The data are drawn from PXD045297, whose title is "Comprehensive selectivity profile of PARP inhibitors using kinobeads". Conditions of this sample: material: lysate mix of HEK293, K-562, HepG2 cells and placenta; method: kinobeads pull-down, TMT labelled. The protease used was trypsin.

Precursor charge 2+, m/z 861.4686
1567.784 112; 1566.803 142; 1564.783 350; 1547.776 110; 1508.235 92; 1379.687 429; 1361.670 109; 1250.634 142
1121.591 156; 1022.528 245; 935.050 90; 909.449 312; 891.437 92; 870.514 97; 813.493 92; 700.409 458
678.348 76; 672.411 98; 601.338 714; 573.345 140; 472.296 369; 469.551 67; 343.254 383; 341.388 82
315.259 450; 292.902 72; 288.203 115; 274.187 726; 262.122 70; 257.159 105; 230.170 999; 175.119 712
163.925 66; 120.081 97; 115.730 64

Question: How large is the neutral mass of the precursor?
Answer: Using (m/z − 1.00728) × 2, the mass is 1720.923 Da.

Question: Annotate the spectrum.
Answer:
175.12 y1 +R
274.19 y2 +V
909.45 y9
1022.53 y10 +I
1121.59 y11 +V
1250.63 y12 +E
1379.69 y13 +E
343.25 b1 +[+229.1629]-I
472.30 b2 +E
601.34 b3 +E
700.41 b4 +V
813.49 b5 +I
870.51 b6 +G
257.16 y2-NH3
891.44 y9-H2O
1361.67 y13-H2O
315.26 a1
573.35 a3
672.41 a4
120.08 imm F
230.17 cleaved tag

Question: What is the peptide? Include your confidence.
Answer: [+229.1629]-IEEVIGTGSFGEVR
Confidence: secure

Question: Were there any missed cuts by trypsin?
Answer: Zero missed sites.

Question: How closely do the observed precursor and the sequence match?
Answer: The theoretical value, m/z 861.4672, yields a relative error of +1.6 ppm.

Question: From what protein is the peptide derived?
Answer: Ephrin type-B receptor 6 (EPHB6, O15197), residues 672 to 685.

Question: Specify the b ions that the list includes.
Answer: b1, b2, b3, b4, b5 and b6.